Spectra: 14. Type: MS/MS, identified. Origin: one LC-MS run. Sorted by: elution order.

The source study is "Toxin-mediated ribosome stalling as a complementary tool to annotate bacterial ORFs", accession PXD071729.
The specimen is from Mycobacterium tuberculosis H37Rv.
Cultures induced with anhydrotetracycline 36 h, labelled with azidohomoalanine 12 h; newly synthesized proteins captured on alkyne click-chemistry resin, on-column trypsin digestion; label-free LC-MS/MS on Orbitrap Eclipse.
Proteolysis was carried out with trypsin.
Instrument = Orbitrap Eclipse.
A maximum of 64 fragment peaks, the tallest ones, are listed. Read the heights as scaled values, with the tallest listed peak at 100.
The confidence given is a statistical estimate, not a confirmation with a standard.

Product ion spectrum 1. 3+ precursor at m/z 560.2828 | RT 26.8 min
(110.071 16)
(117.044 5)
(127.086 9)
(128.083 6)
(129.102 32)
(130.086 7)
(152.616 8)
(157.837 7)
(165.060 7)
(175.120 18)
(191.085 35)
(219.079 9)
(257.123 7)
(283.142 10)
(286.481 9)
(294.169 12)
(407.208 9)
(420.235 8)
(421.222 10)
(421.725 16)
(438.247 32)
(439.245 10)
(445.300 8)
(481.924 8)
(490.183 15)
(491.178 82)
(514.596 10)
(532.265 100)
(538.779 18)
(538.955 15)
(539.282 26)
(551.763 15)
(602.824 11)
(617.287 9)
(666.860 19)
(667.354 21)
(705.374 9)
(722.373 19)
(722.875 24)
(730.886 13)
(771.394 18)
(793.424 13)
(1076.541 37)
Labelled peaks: 438.247 is y4, 793.424 is y8, 1076.541 is y11, 538.779 is y11 2+, 602.824 is y12 2+, 666.860 is y14 2+, 730.886 is y15 2+, 219.079 is b2, 129.102 is y1-H2O, 130.086 is y1-NH3, 420.235 is y4-H2O, 421.222 is y4-NH3, 722.373 is y15-NH3 2+, 283.142 is b3-CH4SO, 191.085 is a2, 257.123 is internal AQG, 110.071 is imm H, 722.875 is y15-NH3 2+ iso1
Potential peptides:
#1 M[Oxidation]AQGAKPGEGGQLPGHK, probability 0.90

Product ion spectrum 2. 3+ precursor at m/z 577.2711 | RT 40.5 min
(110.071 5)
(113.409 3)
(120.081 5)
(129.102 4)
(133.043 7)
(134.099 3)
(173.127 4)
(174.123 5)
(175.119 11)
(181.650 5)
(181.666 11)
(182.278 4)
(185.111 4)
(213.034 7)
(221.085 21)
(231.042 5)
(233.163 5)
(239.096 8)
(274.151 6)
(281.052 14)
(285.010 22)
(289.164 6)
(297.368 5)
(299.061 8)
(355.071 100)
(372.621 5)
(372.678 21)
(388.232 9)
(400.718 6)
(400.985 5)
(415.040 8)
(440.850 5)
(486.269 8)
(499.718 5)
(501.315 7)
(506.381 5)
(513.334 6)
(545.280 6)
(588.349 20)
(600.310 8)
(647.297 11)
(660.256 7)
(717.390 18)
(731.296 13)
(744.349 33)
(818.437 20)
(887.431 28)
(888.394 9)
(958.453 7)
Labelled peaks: 175.119 is y1, 289.164 is y3, 647.297 is y6, 744.349 is y7, 372.678 is y7 2+, 660.256 is b6, 731.296 is b7, 133.043 is imm C(cam)
Potential peptides:
#1 SRADDDAVGVPPTC[Carbamidomethyl]GGR, probability 0.90

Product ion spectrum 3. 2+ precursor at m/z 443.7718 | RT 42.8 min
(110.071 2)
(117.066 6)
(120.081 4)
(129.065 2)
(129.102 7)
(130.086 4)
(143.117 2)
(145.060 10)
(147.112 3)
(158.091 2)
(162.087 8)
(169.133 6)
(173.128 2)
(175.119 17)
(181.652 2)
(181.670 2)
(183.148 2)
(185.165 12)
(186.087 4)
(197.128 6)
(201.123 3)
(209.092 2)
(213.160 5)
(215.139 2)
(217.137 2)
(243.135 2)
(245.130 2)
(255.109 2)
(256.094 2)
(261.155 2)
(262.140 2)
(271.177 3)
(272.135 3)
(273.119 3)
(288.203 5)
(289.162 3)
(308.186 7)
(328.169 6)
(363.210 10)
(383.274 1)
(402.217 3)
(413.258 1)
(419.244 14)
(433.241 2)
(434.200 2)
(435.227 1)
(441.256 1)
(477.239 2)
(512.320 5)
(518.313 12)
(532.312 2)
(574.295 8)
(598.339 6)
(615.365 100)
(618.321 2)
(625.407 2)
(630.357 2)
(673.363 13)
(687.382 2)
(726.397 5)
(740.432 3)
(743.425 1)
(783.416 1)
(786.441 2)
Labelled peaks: 147.112 is y1, 262.140 is y2, 383.274 is b3, 512.320 is b4, 625.407 is b5, 740.432 is b6, 129.102 is y1-H2O, 130.086 is y1-NH3
Potential peptides:
#1 LRLELDK, probability 0.90

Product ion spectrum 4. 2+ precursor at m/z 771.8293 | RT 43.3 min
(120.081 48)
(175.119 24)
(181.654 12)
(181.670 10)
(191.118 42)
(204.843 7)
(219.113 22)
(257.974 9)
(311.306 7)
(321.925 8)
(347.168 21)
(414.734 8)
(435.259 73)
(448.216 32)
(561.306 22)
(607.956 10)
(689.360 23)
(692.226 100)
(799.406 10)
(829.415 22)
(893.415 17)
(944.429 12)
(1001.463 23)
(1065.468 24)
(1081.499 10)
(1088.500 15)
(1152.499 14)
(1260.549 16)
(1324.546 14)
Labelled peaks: 175.119 is y1, 347.168 is y3, 448.216 is y4, 561.306 is y5, 689.360 is y6, 893.415 is y8, 1065.468 is y10, 1152.499 is y11, 1324.546 is y13, 219.113 is b2, 829.415 is y8-CH4SO, 1001.463 is y10-CH4SO, 1088.500 is y11-CH4SO, 1260.549 is y13-CH4SO, 191.118 is a2, 120.081 is imm F
Potential peptides:
#1 FAGDSGDGM[Oxidation]QLTGDR, probability 0.99

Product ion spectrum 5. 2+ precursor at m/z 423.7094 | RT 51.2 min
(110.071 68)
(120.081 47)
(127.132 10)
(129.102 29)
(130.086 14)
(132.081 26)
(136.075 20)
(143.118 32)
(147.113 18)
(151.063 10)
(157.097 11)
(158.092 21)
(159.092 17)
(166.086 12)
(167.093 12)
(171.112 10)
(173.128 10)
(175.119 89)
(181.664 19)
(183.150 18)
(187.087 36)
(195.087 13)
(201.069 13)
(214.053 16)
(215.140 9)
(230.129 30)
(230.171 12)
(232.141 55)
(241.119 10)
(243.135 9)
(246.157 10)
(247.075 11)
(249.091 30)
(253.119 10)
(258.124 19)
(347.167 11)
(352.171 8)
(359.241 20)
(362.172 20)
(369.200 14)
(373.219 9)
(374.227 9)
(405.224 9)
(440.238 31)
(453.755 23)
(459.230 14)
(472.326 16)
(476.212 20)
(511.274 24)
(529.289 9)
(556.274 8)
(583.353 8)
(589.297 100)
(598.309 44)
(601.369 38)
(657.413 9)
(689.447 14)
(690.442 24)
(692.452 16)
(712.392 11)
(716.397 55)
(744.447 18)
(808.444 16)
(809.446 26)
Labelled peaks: 175.119 is y1, 232.141 is y2, 347.167 is y3, 476.212 is y4, 589.297 is y5, 258.124 is b2, 158.092 is y1-NH3, 230.129 is a2, 159.092 is imm W
Potential peptides:
#1 AWLEDGR, probability 0.99
Probable co-eluting peptide: TM[Oxidation]IPPLSAAGHR (3+, m/z 422.89): 249.091 is b2, 362.172 is b3, 369.200 is y3, 440.238 is y4, 459.230 is b4, 511.274 is y5, 598.309 is y6, 808.444 is y8

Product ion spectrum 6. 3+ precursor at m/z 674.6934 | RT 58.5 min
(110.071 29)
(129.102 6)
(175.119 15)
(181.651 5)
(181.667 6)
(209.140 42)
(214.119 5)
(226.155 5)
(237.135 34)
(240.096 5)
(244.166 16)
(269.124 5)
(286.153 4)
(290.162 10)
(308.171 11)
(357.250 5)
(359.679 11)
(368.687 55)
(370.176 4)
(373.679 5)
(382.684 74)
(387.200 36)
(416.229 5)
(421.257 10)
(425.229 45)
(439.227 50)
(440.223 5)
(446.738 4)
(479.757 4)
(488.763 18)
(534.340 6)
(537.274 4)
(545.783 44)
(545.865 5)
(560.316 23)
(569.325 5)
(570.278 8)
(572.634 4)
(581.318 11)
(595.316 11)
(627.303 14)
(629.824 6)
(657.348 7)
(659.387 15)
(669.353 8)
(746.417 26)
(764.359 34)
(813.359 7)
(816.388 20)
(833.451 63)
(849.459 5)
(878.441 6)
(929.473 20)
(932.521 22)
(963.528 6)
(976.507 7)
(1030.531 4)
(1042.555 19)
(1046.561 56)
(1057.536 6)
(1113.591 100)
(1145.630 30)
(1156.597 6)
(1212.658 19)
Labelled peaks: 175.119 is y1, 560.316 is y5, 659.387 is y6, 746.417 is y7, 833.451 is y8, 932.521 is y9, 1046.561 is y10, 1145.630 is y11, 286.153 is b2, 570.278 is b4, 627.303 is b5, 764.359 is b6, 382.684 is b6 2+, 439.227 is b7 2+, 976.507 is b8, 488.763 is b8 2+, 545.783 is b9 2+, 595.316 is b10 2+, 387.200 is y3-NH3, 269.124 is b2-NH3, 373.679 is b6-H2O 2+, 479.757 is b8-H2O 2+, 537.274 is b9-NH3 2+, 629.824 is b11-H2O 2+, 214.119 is internal VN, 308.171 is internal GHI, 110.071 is imm H
Potential peptides:
#1 ERHFGHIVNVSSVGVQTR, probability 0.99

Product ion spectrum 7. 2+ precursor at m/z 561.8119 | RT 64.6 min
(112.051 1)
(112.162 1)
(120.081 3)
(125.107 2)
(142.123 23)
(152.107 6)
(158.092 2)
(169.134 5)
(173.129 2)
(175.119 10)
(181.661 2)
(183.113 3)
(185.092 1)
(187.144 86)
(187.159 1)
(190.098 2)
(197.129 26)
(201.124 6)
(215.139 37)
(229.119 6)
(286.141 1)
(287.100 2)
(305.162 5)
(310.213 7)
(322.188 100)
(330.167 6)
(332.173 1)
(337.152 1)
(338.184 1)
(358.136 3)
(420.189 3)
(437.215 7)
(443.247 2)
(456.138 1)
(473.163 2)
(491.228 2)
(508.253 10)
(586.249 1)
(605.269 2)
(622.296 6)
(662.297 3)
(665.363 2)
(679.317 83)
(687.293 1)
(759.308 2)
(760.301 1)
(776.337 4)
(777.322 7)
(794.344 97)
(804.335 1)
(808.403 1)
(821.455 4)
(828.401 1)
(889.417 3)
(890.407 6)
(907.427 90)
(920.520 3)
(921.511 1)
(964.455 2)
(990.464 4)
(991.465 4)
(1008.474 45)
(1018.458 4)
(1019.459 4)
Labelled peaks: 175.119 is y1, 665.363 is y5, 821.455 is y7, 920.520 is y8, 158.092 is y1-NH3, 185.092 is b2-H2O
Potential peptides:
#1 TTVGVVEYVR, probability 0.90

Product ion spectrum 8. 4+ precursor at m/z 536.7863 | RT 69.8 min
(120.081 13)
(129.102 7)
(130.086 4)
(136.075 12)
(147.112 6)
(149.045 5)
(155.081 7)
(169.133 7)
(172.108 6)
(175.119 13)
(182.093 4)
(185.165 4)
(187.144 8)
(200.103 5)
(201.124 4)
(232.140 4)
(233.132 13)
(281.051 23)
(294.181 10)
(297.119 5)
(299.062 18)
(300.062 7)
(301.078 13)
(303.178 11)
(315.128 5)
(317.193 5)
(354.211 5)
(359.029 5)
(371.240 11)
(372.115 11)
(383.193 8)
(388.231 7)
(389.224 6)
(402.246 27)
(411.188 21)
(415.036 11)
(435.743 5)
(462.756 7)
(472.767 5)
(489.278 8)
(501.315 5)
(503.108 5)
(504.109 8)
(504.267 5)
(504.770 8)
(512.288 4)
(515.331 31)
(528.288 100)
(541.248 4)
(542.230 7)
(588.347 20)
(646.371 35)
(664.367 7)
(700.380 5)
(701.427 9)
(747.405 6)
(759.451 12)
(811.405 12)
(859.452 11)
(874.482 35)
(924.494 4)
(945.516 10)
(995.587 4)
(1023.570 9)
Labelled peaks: 175.119 is y1, 317.193 is y3, 388.231 is y4, 489.278 is y5, 389.224 is b7 2+, 924.494 is b8, 462.756 is b8 2+, 1023.570 is b9, 512.288 is b9 2+, 120.081 is imm F
Potential peptides:
#1 AITRPTHFVPTTEGFTAAAR, probability 0.90
Probable co-eluting peptide: QADLMIVAGR (2+, m/z 537.29): 200.103 is b2, 232.140 is y2, 303.178 is y3, 315.128 is b3, 402.246 is y4, 515.331 is y5, 646.371 is y6, 759.451 is y7, 874.482 is y8, 945.516 is y9

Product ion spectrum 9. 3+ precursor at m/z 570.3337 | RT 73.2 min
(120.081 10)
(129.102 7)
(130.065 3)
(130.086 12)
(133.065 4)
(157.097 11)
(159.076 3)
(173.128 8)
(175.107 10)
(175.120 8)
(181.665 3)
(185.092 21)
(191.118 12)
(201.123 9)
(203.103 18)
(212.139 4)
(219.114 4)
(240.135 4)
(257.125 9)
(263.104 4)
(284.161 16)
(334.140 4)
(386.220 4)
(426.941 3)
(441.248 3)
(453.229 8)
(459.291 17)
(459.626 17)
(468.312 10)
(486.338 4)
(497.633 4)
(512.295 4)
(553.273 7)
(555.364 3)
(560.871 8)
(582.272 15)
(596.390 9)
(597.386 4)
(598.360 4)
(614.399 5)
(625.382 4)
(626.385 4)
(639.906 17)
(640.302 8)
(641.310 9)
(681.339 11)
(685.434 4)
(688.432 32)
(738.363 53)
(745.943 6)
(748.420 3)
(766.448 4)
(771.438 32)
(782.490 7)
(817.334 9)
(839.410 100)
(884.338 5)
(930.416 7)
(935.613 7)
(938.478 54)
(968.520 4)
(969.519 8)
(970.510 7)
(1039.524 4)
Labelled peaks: 175.120 is y1, 935.613 is y8, 468.312 is y8 2+, 560.871 is y10 2+, 596.390 is y11 2+, 639.906 is y12 2+, 688.432 is y13 2+, 459.291 is y13 3+, 745.943 is y14 2+, 497.633 is y14 3+, 219.114 is b2, 334.140 is b3, 191.118 is a2, 120.081 is imm F, 459.626 is y13 3+ iso1
Potential peptides:
#1 AFDPSAGKPLAIIRPR, probability 0.90
Probable co-eluting peptide: LRNQLLDDVSGGYTR (3+, m/z 569.63): 512.295 is b4, 553.273 is y5, 625.382 is b5, 968.520 is b8

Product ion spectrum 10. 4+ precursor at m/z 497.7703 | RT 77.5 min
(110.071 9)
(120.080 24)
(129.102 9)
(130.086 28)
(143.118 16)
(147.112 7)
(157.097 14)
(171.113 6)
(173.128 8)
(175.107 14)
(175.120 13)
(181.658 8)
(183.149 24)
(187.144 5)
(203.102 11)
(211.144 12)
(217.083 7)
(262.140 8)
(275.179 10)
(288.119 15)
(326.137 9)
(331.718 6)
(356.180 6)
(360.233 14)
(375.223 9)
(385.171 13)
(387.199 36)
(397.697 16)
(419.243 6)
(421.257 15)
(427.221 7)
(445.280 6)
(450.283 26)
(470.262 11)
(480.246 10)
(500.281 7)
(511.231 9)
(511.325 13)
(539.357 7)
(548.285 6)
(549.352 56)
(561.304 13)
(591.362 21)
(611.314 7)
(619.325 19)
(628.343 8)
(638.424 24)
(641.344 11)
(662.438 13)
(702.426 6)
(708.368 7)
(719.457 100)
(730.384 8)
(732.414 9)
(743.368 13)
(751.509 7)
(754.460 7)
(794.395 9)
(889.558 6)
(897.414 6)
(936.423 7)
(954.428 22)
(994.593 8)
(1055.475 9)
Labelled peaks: 147.112 is y1, 450.283 is y3, 549.352 is y4, 275.179 is y4 2+, 662.438 is y5, 331.718 is y5 2+, 719.457 is y6, 360.233 is y6 2+, 889.558 is y8, 445.280 is y8 2+, 203.102 is b2, 129.102 is y1-H2O, 130.086 is y1-NH3, 702.426 is y6-NH3, 175.107 is a2, 262.140 is a3, 110.071 is imm H, 120.080 is imm F
Potential peptides:
#1 TTSNAHTLTGDGIGIVFRK, probability 0.90

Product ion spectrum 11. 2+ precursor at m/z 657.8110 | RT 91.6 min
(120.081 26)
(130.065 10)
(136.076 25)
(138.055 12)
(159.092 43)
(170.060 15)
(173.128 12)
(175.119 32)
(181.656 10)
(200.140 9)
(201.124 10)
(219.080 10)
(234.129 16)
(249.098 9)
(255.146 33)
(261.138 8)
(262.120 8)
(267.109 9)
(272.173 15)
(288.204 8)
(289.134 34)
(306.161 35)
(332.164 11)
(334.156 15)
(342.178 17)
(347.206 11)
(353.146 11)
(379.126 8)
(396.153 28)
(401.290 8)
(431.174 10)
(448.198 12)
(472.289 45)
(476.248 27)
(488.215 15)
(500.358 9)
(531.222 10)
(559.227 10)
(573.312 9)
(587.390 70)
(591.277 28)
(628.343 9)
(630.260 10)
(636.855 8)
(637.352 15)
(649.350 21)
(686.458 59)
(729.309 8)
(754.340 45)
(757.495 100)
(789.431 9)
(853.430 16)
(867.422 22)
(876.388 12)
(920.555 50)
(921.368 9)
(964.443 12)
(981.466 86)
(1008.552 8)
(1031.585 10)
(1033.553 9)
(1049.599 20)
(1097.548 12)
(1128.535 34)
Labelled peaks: 175.119 is y1, 347.206 is y3, 476.248 is y4, 591.277 is y5, 754.340 is y6, 867.422 is y7, 981.466 is y8, 1128.535 is y9, 334.156 is b2, 448.198 is b3, 964.443 is y8-NH3, 431.174 is b3-NH3, 306.161 is a2, 120.081 is imm F, 136.076 is imm Y, 159.092 is imm W
Potential peptides:
#1 WFNLYDEATR, probability 0.99

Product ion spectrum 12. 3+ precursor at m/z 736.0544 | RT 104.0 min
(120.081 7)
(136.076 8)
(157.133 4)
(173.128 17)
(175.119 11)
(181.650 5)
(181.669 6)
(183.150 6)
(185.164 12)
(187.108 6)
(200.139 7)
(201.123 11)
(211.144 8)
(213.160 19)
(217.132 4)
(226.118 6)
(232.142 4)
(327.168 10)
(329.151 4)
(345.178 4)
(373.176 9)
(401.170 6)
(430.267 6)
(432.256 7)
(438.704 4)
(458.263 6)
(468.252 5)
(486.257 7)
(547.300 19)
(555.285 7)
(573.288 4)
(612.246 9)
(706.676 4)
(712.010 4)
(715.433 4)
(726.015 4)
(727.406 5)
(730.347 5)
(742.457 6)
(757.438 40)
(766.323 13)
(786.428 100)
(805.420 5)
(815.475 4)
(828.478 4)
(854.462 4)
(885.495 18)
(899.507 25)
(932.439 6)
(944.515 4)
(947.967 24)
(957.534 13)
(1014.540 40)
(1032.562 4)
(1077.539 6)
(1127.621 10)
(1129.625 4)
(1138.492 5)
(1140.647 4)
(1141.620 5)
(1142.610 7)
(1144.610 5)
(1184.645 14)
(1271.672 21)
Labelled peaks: 175.119 is y1, 547.300 is y5, 757.438 is y7, 828.478 is y8, 885.495 is y9, 1032.562 is y10, 1129.625 is y11, 947.967 is y19 2+, 213.160 is b2, 1077.539 is b11, 185.164 is a2, 226.118 is internal GAP, 612.246 is internal PPEGAC[Carbamidomethyl], 120.081 is imm F
Potential peptides:
#1 VLVPPEGAC[Carbamidomethyl]PGPFGAPIPGFAR, probability 0.90

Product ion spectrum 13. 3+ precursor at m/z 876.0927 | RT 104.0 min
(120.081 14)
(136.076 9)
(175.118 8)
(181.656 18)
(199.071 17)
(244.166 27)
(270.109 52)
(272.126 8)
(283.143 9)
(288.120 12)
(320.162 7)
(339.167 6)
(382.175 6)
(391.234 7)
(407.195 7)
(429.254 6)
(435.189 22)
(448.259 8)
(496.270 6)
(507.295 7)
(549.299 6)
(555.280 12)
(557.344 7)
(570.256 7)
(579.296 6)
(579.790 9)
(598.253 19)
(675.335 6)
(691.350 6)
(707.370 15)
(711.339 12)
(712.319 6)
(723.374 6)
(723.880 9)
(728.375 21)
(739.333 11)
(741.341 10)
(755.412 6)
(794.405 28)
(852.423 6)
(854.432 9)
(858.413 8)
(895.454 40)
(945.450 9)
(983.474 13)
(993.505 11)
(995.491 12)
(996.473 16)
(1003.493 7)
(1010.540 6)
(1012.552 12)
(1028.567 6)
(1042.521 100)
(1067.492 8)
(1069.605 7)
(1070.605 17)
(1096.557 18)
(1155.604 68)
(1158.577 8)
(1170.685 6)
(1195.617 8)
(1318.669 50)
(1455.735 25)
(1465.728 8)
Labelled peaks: 175.118 is y1, 555.280 is y4, 741.341 is y6, 854.432 is y7, 983.474 is y8, 1096.557 is y9, 1195.617 is y10, 1455.735 is y12, 728.375 is y12 2+, 995.491 is y17 2+, 852.423 is b8, 272.126 is b3-H2O, 435.189 is b4-H2O, 136.076 is imm Y
Potential peptides:
#1 TSTYALTNATM[Oxidation]PYVLELADHGWR, probability 0.90

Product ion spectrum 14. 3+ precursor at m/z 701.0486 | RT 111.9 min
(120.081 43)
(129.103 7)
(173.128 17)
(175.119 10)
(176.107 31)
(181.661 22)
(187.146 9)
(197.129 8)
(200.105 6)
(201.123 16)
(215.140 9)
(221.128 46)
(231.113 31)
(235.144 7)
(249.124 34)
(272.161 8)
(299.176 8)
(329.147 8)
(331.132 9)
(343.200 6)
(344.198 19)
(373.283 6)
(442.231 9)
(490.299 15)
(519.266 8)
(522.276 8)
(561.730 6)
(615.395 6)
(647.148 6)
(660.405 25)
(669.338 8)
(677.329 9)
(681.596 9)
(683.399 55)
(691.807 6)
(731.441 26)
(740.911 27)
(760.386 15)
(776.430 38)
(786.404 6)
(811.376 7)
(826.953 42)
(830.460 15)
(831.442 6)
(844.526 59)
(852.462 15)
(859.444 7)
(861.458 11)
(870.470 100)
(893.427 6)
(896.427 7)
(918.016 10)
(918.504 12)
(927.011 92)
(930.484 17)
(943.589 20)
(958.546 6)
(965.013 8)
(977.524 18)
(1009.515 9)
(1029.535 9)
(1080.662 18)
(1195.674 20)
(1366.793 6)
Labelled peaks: 175.119 is y1, 490.299 is y4, 660.405 is y6, 731.441 is y7, 844.526 is y8, 943.589 is y9, 1080.662 is y10, 1195.674 is y11, 683.399 is y13 2+, 740.911 is y14 2+, 776.430 is y15 2+, 826.953 is y16 2+, 870.470 is y17 2+, 927.011 is y18 2+, 249.124 is b2, 861.458 is y17-H2O 2+, 918.504 is y18-NH3 2+, 231.113 is b2-H2O, 344.198 is b3-H2O, 221.128 is a2, 173.128 is internal LS-CO, 187.146 is internal TL-CO, 197.129 is internal TL-H2O, 201.123 is internal LS, 215.140 is internal TL, 120.081 is imm F
Potential peptides:
#1 FTLSTADGLDHVLAGIITTR, probability 0.99